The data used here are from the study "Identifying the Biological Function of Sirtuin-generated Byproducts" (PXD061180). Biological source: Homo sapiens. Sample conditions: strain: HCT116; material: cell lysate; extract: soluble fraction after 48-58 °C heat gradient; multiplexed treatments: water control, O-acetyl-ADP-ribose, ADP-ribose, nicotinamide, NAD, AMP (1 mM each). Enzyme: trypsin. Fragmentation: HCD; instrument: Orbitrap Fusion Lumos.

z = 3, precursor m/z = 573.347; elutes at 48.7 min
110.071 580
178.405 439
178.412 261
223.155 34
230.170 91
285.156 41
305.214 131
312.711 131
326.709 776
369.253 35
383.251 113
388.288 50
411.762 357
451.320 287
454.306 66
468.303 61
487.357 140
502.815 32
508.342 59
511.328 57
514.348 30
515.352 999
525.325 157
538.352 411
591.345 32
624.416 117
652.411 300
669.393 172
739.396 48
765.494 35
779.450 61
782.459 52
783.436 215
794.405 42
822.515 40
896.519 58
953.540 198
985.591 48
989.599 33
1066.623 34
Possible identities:
1. (+304.21)-PLHIGLNMSK(+304.21) - 0.99
PTMs: a TMTpro tag on the N-terminus and a TMTpro tag on K10
Calculated mass: 1717.0206 Da
Intensity explained: 76%
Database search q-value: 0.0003
Taxon: Homo sapiens
Order taken from the database: P1-L2
Identified fragments: 451.320 (y1 +K(+304.21)); 538.352 (y2 +S); 669.393 (y3 +M); 783.436 (y4 +N); 896.519 (y5 +L); 953.540 (y6 +G); 1066.623 (y7 +I); 515.352 (b2 +(+304.21)-PL); 652.411 (b3 +H); 326.709 (b3++); 765.494 (b4 +I); 383.251 (b4++); 822.515 (b5 +G); 411.762 (b5++); 468.303 (b6++ +L); 525.325 (b7++ +N); 487.357 (a2); 624.416 (a3); 285.156 (int. GLN); 110.071 (imm(H)); 305.214 (tag ion)